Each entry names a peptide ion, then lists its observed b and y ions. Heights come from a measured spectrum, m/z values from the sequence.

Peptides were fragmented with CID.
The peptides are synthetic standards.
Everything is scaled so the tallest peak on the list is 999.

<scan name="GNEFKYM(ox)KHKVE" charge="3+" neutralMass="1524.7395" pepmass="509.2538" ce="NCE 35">
<mz_array>148.060 172.072 188.116 247.129 256.645 301.114 320.692 370.174 375.224 394.210 443.692 448.183 475.742 507.739 512.283 539.789 576.269 576.278 613.324 640.316 640.378 677.845 689.850 734.866 739.341 787.413 886.376 950.476 1014.471 1078.571</mz_array>
<intensity_array>55 160 1 85 271 105 20 6 119 60 75 66 288 1 79 257 34 34 999 250 250 747 448 7 22 13 25 26 44 5</intensity_array>
<annotation>"y1+" "b2+" "y3++" "y2+" "y4++" "b3+" "y5++" "b6++" "y3+" "y6++" "b7++" "b4+" "y7++" "b8++" "y4+" "y8++" "b9++" "b5+" "y9++" "b10++" "y5+" "y10++" "b11++" "y11++" "b6+" "y6+" "b7+" "y7+" "b8+" "y8+"</annotation>
</scan>

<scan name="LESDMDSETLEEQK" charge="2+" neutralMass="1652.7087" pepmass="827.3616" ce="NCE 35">
<mz_array>243.134 275.171 330.166 404.214 445.193 482.235 533.257 576.233 605.269 646.341 662.782 691.260 706.298 747.388 770.820 778.292 876.431 907.335 963.463 1008.383 1078.490 1121.467 1209.530 1250.509 1324.557 1379.552 1411.589 1507.610</mz_array>
<intensity_array>116 170 121 335 125 63 730 269 57 407 116 490 379 731 123 97 378 254 725 254 999 272 261 255 218 124 619 225</intensity_array>
<annotation>"b2+" "y2+" "b3+" "y3+" "b4+" "y8++" "y4+" "b5+" "y10++" "y5+" "y11++" "b6+" "y12++" "y6+" "y13++" "b7+" "y7+" "b8+" "y8+" "b9+" "y9+" "b10+" "y10+" "b11+" "y11+" "b12+" "y12+" "b13+"</annotation>
</scan>

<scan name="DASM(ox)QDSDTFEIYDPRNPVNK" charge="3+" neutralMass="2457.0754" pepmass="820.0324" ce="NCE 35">
<mz_array>261.156 274.103 360.224 364.214 412.741 421.139 457.277 470.254 549.197 551.786 571.320 608.328 664.224 672.849 727.421 746.383 796.907 824.474 866.283 897.936 939.501 944.389 955.450 967.331 1001.410 1049.937 1099.471 1102.564 1114.399 1136.513 1156.492 1215.648 1243.442 1344.691 1356.526 1519.589 1634.616</mz_array>
<intensity_array>20 16 5 5 605 53 27 81 119 90 27 128 96 113 51 249 131 139 51 701 39 33 999 41 19 58 36 29 16 139 15 26 29 18 18 14 59</intensity_array>
<annotation>"y2+" "b3+" "y3+" "y6++" "y7++" "b4+" "y4+" "y8++" "b5+" "y9++" "y5+" "y10++" "b6+" "y11++" "y6+" "y12++" "y13++" "y7+" "b8+" "y15++" "y8+" "b16++" "y16++" "b9+" "b17++" "b18++" "b19++" "y9+" "b10+" "y19++" "b20++" "y10+" "b11+" "y11+" "b12+" "b13+" "b14+"</annotation>
</scan>

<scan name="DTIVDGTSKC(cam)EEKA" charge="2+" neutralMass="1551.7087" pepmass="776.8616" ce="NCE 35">
<mz_array>218.150 330.166 347.193 426.200 429.234 459.232 476.235 505.235 539.248 544.261 562.748 601.283 612.282 636.266 668.824 702.330 719.348 732.338 764.361 789.362 851.393 917.457 952.440 1009.462 1077.488 1124.489 1206.531 1223.557 1335.573 1336.641 1463.668</mz_array>
<intensity_array>6 181 79 4 107 4 28 102 6 94 109 21 257 194 258 56 455 84 80 22 191 25 101 999 68 677 318 296 417 183 1</intensity_array>
<annotation>"y2+" "b3+" "y3+" "y7++" "b4+" "b9++" "y4+" "y9++" "b10++" "b5+" "y10++" "b6+" "y11++" "y5+" "y12++" "b7+" "y13++" "b13++" "y6+" "b8+" "y7+" "b9+" "y8+" "y9+" "b10+" "y10+" "b11+" "y11+" "b12+" "y12+" "b13+"</annotation>
</scan>

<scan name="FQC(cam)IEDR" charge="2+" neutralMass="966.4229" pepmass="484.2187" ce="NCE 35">
<mz_array>175.119 276.134 290.146 346.655 410.685 419.188 436.165 532.273 549.249 678.292 692.303 793.319 820.362</mz_array>
<intensity_array>23 380 73 11 57 106 120 161 33 31 999 25 12</intensity_array>
<annotation>"y1+" "b2+" "y2+" "y5++" "y6++" "y3+" "b3+" "y4+" "b4+" "b5+" "y5+" "b6+" "y6+"</annotation>
</scan>

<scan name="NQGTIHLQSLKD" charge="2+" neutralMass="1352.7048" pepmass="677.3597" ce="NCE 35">
<mz_array>243.109 262.140 300.130 375.224 401.178 462.256 477.274 490.251 514.262 546.793 556.309 590.314 610.841 620.338 651.321 703.398 764.405 840.457 892.464 953.541 979.496 1054.589 1092.580 1111.611 1220.675</mz_array>
<intensity_array>161 351 16 106 88 380 46 140 497 140 334 309 999 408 701 311 225 640 430 273 190 152 667 667 12</intensity_array>
<annotation>"b2+" "y2+" "b3+" "y3+" "b4+" "y4+" "y8++" "b9++" "b5+" "b10++" "y10++" "y5+" "b11++" "y11++" "b6+" "y6+" "b7+" "y7+" "b8+" "y8+" "b9+" "y9+" "b10+" "y10+" "b11+"</annotation>
</scan>

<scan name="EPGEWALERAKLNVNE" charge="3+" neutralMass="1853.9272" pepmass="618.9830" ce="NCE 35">
<mz_array>227.103 262.103 284.124 361.172 394.219 413.167 472.270 475.215 536.791 570.278 588.299 593.333 599.246 628.852 634.325 670.283 690.867 716.394 721.891 783.367 786.412 787.431 797.423 814.923 854.444 863.450 912.410 943.532 1072.575 1139.548</mz_array>
<intensity_array>41 179 15 42 9 16 190 49 213 68 93 475 163 808 58 42 27 49 999 28 47 46 156 250 249 18 19 9 1 2</intensity_array>
<annotation>"b2+" "y2+" "b3+" "y3+" "y7++" "b4+" "y8++" "y4+" "y9++" "b10++" "y5+" "y10++" "b5+" "y11++" "b11++" "b6+" "b12++" "y6+" "y12++" "b7+" "y13++" "y7+" "b14++" "y14++" "b15++" "y15++" "b8+" "y8+" "y9+" "b10+"</annotation>
</scan>

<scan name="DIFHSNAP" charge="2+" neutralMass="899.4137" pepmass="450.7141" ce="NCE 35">
<mz_array>187.108 229.118 301.151 336.659 357.664 376.187 388.183 393.182 393.201 513.246 525.242 600.278 672.310 714.321 785.358 785.394</mz_array>
<intensity_array>30 40 1 3 1 4 4 148 148 6 7 10 113 57 999 999</intensity_array>
<annotation>"y2+" "b2+" "y3+" "y6++" "b6++" "b3+" "y4+" "b7++" "y7++" "b4+" "y5+" "b5+" "y6+" "b6+" "b7+" "y7+"</annotation>
</scan>

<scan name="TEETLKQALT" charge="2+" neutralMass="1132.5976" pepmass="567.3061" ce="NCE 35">
<mz_array>231.098 233.150 304.187 337.216 360.140 432.245 451.235 452.261 461.188 507.777 516.782 560.340 574.272 673.424 702.367 774.472 830.425 901.463 903.515 1014.547 1032.557</mz_array>
<intensity_array>73 49 22 4 40 26 133 31 37 999 86 108 80 76 23 66 29 210 100 122 3</intensity_array>
<annotation>"b2+" "y2+" "y3+" "y6++" "b3+" "y4+" "b8++" "y8++" "b4+" "b9++" "y9++" "y5+" "b5+" "y6+" "b6+" "y7+" "b7+" "b8+" "y8+" "b9+" "y9+"</annotation>
</scan>

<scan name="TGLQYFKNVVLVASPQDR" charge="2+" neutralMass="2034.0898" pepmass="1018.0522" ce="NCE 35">
<mz_array>290.146 400.219 418.204 515.257 526.282 542.311 563.282 599.333 602.289 632.358 663.380 673.326 681.893 710.351 717.411 772.395 809.454 818.446 838.446 873.483 882.476 885.479 930.996 939.018 952.489 967.528 984.547 1051.557 1083.616 1150.625 1197.659 1263.710 1325.754 1362.778 1433.815 1472.822 1520.847 1617.900 1635.885 1745.958 1763.944 1860.985</mz_array>
<intensity_array>4 55 6 308 7 5 87 9 608 14 42 999 14 144 5 645 14 94 152 102 72 728 31 84 139 54 777 277 335 295 924 240 447 457 315 397 203 10 173 6 12 192</intensity_array>
<annotation>"y2+" "b4+" "y3+" "y4+" "b9++" "y10++" "b5+" "y11++" "y5+" "b11++" "y12++" "y6+" "b12++" "b6+" "b13++" "y7+" "b15++" "y14++" "b7+" "b16++" "y15++" "y8+" "b17++" "y16++" "b8+" "y17++" "y9+" "b9+" "y10+" "b10+" "y11+" "b11+" "y12+" "b12+" "b13+" "y13+" "b14+" "b15+" "y14+" "b16+" "y15+" "b17+"</annotation>
</scan>

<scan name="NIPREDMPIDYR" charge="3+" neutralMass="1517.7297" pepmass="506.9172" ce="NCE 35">
<mz_array>169.595 175.119 228.134 241.148 325.187 332.177 338.182 363.182 428.703 453.209 477.229 481.288 519.732 533.771 566.293 591.285 597.782 610.331 646.309 663.346 672.816 702.851 725.358 794.387 856.398 909.413 953.451 1038.456 1066.535 1181.562</mz_array>
<intensity_array>2 3 84 1 2 83 29 3 43 15 18 6 2 7 10 24 2 2 999 45 3 5 5 3 28 1 1 1 1 1</intensity_array>
<annotation>"y2++" "y1+" "b2+" "b4++" "b3+" "y5++" "y2+" "b6++" "b7++" "y3+" "b8++" "b4+" "y8++" "b9++" "y4+" "b10++" "y9++" "b5+" "y10++" "y5+" "b11++" "y11++" "b6+" "y6+" "b7+" "y7+" "b8+" "y8+" "b9+" "b10+"</annotation>
</scan>

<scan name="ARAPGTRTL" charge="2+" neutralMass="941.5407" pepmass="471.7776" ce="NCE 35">
<mz_array>132.102 228.146 233.150 274.164 277.656 299.183 322.690 355.706 358.208 389.251 396.235 406.230 436.259 453.257 490.298 547.320 554.305 644.373 710.406 715.410 811.453 871.511</mz_array>
<intensity_array>1 403 104 1 9 186 273 566 72 111 20 305 107 111 28 160 157 999 1 893 1 1</intensity_array>
<annotation>"y1+" "b2+" "y2+" "y5++" "b6++" "b3+" "y6++" "b7++" "y7++" "y3+" "b4+" "b8++" "y8++" "b5+" "y4+" "y5+" "b6+" "y6+" "b7+" "y7+" "b8+" "y8+"</annotation>
</scan>

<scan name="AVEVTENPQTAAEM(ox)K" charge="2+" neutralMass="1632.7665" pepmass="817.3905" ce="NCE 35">
<mz_array>294.148 300.155 399.224 423.191 446.216 494.228 500.271 503.237 565.265 567.758 618.282 629.314 666.313 667.816 732.338 743.357 781.872 794.371 840.410 891.424 968.468 1005.467 1069.516 1134.510 1140.553 1211.590 1235.557 1334.626 1340.633 1463.668 1487.668</mz_array>
<intensity_array>79 59 95 141 3 425 82 8 172 6 31 157 225 172 213 298 14 59 13 999 119 705 99 268 245 200 412 66 83 10 41</intensity_array>
<annotation>"y2+" "b3+" "b4+" "y3+" "y8++" "y4+" "b5+" "y9++" "y5+" "y10++" "y11++" "b6+" "y6+" "y12++" "y13++" "b7+" "y14++" "y7+" "b8+" "y8+" "b9+" "y9+" "b10+" "y10+" "b11+" "b12+" "y11+" "y12+" "b13+" "y13+" "b14+"</annotation>
</scan>

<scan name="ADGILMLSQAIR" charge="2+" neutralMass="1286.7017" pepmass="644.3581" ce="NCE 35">
<mz_array>187.071 244.093 288.203 344.211 357.177 359.240 466.273 470.261 487.299 522.815 551.326 574.331 601.301 687.415 714.385 801.417 818.455 929.476 931.539 1000.513 1044.623 1101.645 1113.597 1216.672</mz_array>
<intensity_array>7 52 236 3 185 219 51 217 308 34 202 856 309 719 393 161 813 138 999 282 16 39 337 2</intensity_array>
<annotation>"b2+" "b3+" "y2+" "y6++" "b4+" "y3+" "y8++" "b5+" "y4+" "y9++" "y10++" "y5+" "b6+" "y6+" "b7+" "b8+" "y7+" "b9+" "y8+" "b10+" "y9+" "y10+" "b11+" "y11+"</annotation>
</scan>